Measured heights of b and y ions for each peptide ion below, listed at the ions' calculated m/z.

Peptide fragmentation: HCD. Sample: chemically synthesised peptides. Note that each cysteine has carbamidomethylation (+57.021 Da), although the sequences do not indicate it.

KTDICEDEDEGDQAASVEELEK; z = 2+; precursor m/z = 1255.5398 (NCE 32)
147.113 = 31 "y1"
230.150 = 11 "b2"
276.155 = 42 "y2"
345.177 = 29 "b3"
389.239 = 57 "y3"
458.261 = 43 "b4"
518.282 = 55 "y4"
618.292 = 23 "b5"
647.325 = 100 "y5"
746.393 = 46 "y6"
747.334 = 27 "b6"
768.294 = 21 "b13^2"
803.812 = 22 "b14^2"
833.425 = 92 "y7"
839.331 = 13 "b15^2"
862.361 = 51 "b7"
882.847 = 9 "b16^2"
904.462 = 69 "y8"
975.499 = 42 "y9"
991.404 = 21 "b8"
996.902 = 12 "b18^2"
1103.558 = 36 "y10"
1106.431 = 53 "b9"
1218.585 = 10 "y11"
1235.473 = 29 "b10"
1275.606 = 56 "y12"
1404.649 = 35 "y13"
1407.522 = 47 "b12"
1519.676 = 26 "y14"
1535.580 = 16 "b13"
1606.617 = 26 "b14"
1648.718 = 19 "y15"
1677.654 = 31 "b15"
1763.745 = 27 "y16"
1764.687 = 22 "b16"
1892.788 = 8 "y17"

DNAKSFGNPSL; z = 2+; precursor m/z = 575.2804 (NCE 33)
132.102 = 11 "y1"
219.134 = 16 "y2"
230.077 = 37 "b2"
301.114 = 14 "b3"
316.187 = 100 "y3"
417.691 = 7 "b8^2"
429.209 = 7 "b4"
430.230 = 3 "y4"
466.217 = 4 "b9^2"
509.733 = 2 "b10^2"
516.241 = 9 "b5"
663.310 = 6 "b6"
720.331 = 11 "b7"
721.352 = 4 "y7"
834.374 = 50 "b8"
849.446 = 4 "y8"
920.484 = 4 "y9"
1018.459 = 2 "b10"

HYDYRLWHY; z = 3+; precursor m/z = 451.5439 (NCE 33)
182.081 = 48 "y1"
301.130 = 54 "b2"
319.140 = 41 "y2"
368.164 = 20 "b5^2"
387.706 = 25 "y5^2"
416.156 = 100 "b3"
424.706 = 7 "b6^2"
469.238 = 90 "y6^2"
505.219 = 6 "y3"
517.746 = 22 "b7^2"
526.751 = 15 "y7^2"
579.220 = 4 "b4"
586.275 = 14 "b8^2"
608.283 = 23 "y8^2"
618.303 = 4 "y4"
735.321 = 5 "b5"
774.405 = 5 "y5"
848.405 = 5 "b6"
937.468 = 2 "y6"
1034.484 = 17 "b7"
1052.495 = 5 "y7"

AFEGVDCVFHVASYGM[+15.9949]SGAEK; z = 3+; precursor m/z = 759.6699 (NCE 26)
147.113 = 3 "y1"
219.113 = 43 "b2"
348.155 = 7 "b3"
405.177 = 3 "b4"
626.785 = 3 "y12^2"
631.287 = 2 "b11^2"
695.303 = 6 "y7"
700.319 = 3 "y13^2"
749.853 = 3 "y14^2"
829.869 = 13 "y15^2"
887.382 = 54 "y16^2"
936.916 = 18 "y17^2"
937.398 = 7 "b17^2"
945.398 = 7 "y9"
965.427 = 100 "y18^2"
965.909 = 62 "b18^2"
1016.435 = 16 "y10"
1025.440 = 2 "b9"
1029.948 = 81 "y19^2"
1115.504 = 3 "y11"
1252.563 = 7 "y12"
1399.631 = 3 "y13"

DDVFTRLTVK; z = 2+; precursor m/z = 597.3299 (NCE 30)
147.113 = 69 "y1"
231.061 = 39 "b2"
246.181 = 33 "y2"
330.130 = 32 "b3"
347.229 = 10 "y3"
359.235 = 2 "y6^2"
367.677 = 2 "b6^2"
432.769 = 25 "y7^2"
460.313 = 3 "y4"
474.743 = 7 "b8^2"
477.198 = 3 "b4"
482.303 = 100 "y8^2"
539.816 = 44 "y9^2"
616.414 = 10 "y5"
717.462 = 48 "y6"
734.347 = 14 "b6"
847.431 = 12 "b7"
864.530 = 96 "y7"
948.479 = 55 "b8"
963.599 = 14 "y8"
1047.547 = 64 "b9"